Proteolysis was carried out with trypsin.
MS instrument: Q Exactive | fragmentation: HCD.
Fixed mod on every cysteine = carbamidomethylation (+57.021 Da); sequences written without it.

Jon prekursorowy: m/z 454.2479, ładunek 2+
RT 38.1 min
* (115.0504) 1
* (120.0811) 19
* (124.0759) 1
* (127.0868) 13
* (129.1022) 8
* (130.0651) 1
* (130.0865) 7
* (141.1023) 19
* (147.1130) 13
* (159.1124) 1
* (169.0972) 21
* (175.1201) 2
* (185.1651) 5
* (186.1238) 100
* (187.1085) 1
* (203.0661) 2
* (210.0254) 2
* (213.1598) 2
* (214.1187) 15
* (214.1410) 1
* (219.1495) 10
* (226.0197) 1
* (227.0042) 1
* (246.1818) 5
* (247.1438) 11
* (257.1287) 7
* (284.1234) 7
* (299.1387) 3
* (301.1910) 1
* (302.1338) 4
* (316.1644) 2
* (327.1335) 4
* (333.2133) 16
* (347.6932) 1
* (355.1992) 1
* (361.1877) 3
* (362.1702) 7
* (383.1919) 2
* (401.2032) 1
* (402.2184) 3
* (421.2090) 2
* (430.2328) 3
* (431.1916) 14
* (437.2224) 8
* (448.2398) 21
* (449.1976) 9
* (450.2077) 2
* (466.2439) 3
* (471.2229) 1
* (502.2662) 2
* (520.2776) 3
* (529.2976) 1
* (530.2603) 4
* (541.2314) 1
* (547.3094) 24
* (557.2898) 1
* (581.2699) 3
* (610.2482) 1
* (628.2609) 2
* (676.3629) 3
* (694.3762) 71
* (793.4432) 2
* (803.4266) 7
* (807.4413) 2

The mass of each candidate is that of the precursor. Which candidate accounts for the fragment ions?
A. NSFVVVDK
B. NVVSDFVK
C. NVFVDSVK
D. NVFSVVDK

C
Matches among the b and y ions: 2 for A, 6 for B, 10 for C and 7 for D.

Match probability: 0.99
Interpreted peaks:
- 120.0811: imm. F
- 129.1022: y1-H2O
- 130.0865: y1-NH3
- 147.1130: y1
- 159.1124: internal SV-CO
- 169.0972: internal SV-H2O
- 186.1238: a2
- 187.1085: internal SV
- 203.0661: internal DS
- 214.1187: b2
- 219.1495: internal VF-CO
- 246.1818: y2
- 247.1438: internal VF
- 284.1234: internal VDS-H2O
- 302.1338: internal VDS
- 333.2133: y3
- 347.6932: y6++
- 361.1877: b3
- 362.1702: internal FVD
- 401.2032: internal VDSV
- 430.2328: y4-H2O
- 448.2398: y4
- 529.2976: y5-H2O
- 547.3094: y5
- 676.3629: y6-H2O
- 694.3762: y6
- 793.4432: y7